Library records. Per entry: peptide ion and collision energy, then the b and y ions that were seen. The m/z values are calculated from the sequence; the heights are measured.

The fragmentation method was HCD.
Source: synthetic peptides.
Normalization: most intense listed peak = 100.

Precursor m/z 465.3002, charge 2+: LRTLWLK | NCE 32
147.113 65 y1
260.197 23 y2
270.192 5 b2
335.705 14 b5^2
371.240 4 b3
392.247 2 b6^2
408.758 1 y6^2
446.276 5 y3
484.324 41 b4
660.408 4 y5
670.404 100 b5
783.488 44 b6

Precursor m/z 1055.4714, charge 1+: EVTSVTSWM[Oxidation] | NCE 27
166.053 32 y1
229.118 8 b2
330.166 15 b3
352.133 100 y2
417.198 19 b4
439.165 35 y3
516.266 17 b5
540.212 66 y4
617.314 17 b6
639.281 14 y5
704.346 9 b7
726.313 9 y6
827.360 8 y7
890.425 8 b8

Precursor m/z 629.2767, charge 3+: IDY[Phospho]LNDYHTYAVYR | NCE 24
175.119 5 y1
229.118 16 b2
338.182 2 y2
455.233 7 y7^2
472.148 10 b3
508.288 3 y4
536.764 30 y8^2
557.716 7 b8^2
594.278 7 y9^2
608.240 8 b9^2
651.299 17 y10^2
671.351 7 y5
707.841 14 y11^2
772.399 15 y6
814.302 15 b6
829.356 49 y12^2
886.869 100 y13^2
909.458 2 y7

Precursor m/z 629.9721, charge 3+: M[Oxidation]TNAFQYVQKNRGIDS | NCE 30
106.050 9 y1
221.077 11 y2
249.090 60 b2
334.161 1 y3
363.133 9 b3
395.214 8 y7^2
434.170 14 b4
459.244 10 y8^2
508.778 17 y9^2
547.283 10 y5
590.309 35 y10^2
654.339 54 y11^2
661.326 27 y6
709.297 7 b6
727.873 90 y12^2
763.392 68 y13^2
789.421 34 y7
820.413 100 y14^2
834.420 2 b14^2
870.937 37 y15^2
917.480 35 y8
1016.548 18 y9
1179.612 14 y10
1307.670 8 y11

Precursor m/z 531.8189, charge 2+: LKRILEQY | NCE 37
182.081 55 y1
310.140 7 y2
312.731 4 b5^2
377.253 15 b6^2
398.287 41 b3
441.282 8 b7^2
511.371 28 b4
624.456 43 b5
753.498 100 b6
821.452 18 y6
881.557 35 b7
949.547 13 y7

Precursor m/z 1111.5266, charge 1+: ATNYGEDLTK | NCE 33
147.113 18 y1
173.092 6 b2
248.160 58 y2
287.135 56 b3
361.245 61 y3
450.198 34 b4
476.271 96 y4
507.220 14 b5
605.314 37 y5
636.262 16 b6
662.336 100 y6
751.289 59 b7
825.399 70 y7
864.373 15 b8
939.442 42 y8
965.421 11 b9
1040.490 16 y9

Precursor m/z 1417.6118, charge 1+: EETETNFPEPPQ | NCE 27
244.129 6 y2
341.182 100 y3
567.277 37 y5
704.273 4 b6
714.346 13 y6
828.389 1 y7
851.342 16 b7
929.436 1 y8
948.395 2 b8
1077.437 9 b9

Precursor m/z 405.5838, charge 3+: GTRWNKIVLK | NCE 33
147.113 100 y1
159.076 9 b2
236.678 2 y4^2
260.197 87 y2
300.726 2 y5^2
315.178 40 b3
359.265 53 y3
372.201 13 b6^2
428.743 55 b7^2
472.349 30 y4
478.277 17 b8^2
501.257 15 b4
528.837 3 y8^2
534.819 2 b9^2
579.361 1 y9^2
600.444 5 y5
615.300 47 b5
714.487 1 y6
743.395 54 b6
856.479 8 b7
955.547 2 b8

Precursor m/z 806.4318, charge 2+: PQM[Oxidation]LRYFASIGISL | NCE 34
132.102 25 y1
219.134 100 y2
226.119 24 b2
373.154 11 b3
476.739 21 b7^2
512.258 41 b8^2
555.774 89 b9^2
640.826 27 b11^2
642.339 8 b5
805.403 7 b6
952.471 12 b7
1023.508 19 b8
1110.540 55 b9
1223.624 17 b10
1280.646 84 b11
1386.745 4 y12
1393.730 7 b12

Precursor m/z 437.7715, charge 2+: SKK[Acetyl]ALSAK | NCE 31
147.113 36 y1
216.134 22 b2
218.150 13 y2
305.182 23 y3
330.208 4 y6^2
386.240 18 b3
394.255 30 y7^2
418.266 14 y4
457.277 9 b4
489.303 37 y5
570.361 7 b5
657.393 6 b6
659.409 100 y6
728.430 6 b7
787.504 1 y7

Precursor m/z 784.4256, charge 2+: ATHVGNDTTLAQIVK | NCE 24
147.113 6 y1
246.181 12 y2
310.151 48 b3
359.265 6 y3
409.219 43 b4
466.241 7 b5
487.324 5 y4
505.749 3 b10^2
541.267 4 b11^2
558.361 7 y5
580.284 4 b6
605.297 16 b12^2
661.839 10 b13^2
671.445 3 y6
695.311 7 b7
698.383 100 y13^2
711.373 4 b14^2
748.907 13 y14^2
772.493 3 y7
796.358 2 b8
873.540 9 y8
897.406 2 b9
988.567 7 y9
1010.490 6 b10
1081.527 8 b11
1102.610 10 y10
1159.632 83 y11
1209.586 11 b12
1258.700 35 y12
1322.670 12 b13
1421.738 6 b14